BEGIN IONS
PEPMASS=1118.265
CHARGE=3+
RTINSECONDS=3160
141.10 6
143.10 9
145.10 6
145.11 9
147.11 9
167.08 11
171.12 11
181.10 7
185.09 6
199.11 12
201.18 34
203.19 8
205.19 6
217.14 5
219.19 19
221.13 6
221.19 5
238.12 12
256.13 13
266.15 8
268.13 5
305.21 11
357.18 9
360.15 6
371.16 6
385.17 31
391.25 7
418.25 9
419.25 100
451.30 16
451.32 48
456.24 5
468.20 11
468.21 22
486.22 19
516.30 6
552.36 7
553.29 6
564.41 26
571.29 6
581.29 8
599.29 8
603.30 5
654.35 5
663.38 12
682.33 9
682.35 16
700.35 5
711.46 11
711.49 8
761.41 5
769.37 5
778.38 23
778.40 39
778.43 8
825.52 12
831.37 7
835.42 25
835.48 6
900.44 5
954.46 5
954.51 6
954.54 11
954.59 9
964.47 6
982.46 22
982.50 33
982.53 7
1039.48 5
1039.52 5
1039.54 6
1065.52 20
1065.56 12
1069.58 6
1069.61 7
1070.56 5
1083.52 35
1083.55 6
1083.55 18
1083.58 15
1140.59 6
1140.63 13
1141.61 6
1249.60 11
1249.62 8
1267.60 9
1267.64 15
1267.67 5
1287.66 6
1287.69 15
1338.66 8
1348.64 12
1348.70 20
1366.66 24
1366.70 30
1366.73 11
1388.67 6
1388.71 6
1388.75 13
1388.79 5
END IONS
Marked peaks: 451.32 is y1 +K[+304.2054], 564.41 is y2 +I, 711.46 is y3 +F, 825.52 is y4 +N, 954.54 is y5 +E, 1069.58 is y6 +D, 1140.63 is y7 +A, 1287.69 is y8 +F, 1388.75 is y9 +T, 419.25 is b1 +[+304.2054]-N, 663.38 is b3 +PF, 778.40 is b4 +D, 835.42 is b5 +G, 982.50 is b6 +F, 1083.55 is b7 +T, 1267.64 is b9 +PS, 1366.70 is b10 +V, 964.47 is b6-H2O, 1065.52 is b7-H2O, 1249.62 is b9-H2O, 1348.70 is b10-H2O, 238.12 is internal-PTG-H2O, 256.13 is internal-PTG, 360.15 is internal-PFD, 385.17 is internal-PTGE, 486.22 is internal-PTGET, 305.21 is cleaved tag
First choice: [+304.2054]-NPFDGFTPSVPTGETLTFADENFIK[+304.2054]
Chance of being right: 99%
PTMs: an iTRAQ 8-plex tag on the N-terminus and an iTRAQ 8-plex tag on K25; Elemental formula: C140[13C]14H230N34[15N]2O47; Backbone bonds with an ion: 17 of 24; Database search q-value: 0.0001; Precursor neutral mass: 3351.773 Da

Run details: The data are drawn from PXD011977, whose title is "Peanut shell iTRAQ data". Source organism: Arachis hypogaea. Conditions of this sample: run type: fraction series; material: shell; extract: high-pH reversed-phase peptide fraction; itraq channels: mixed treatment conditions. Digestion was done with trypsin. MS used: TripleTOF 5600.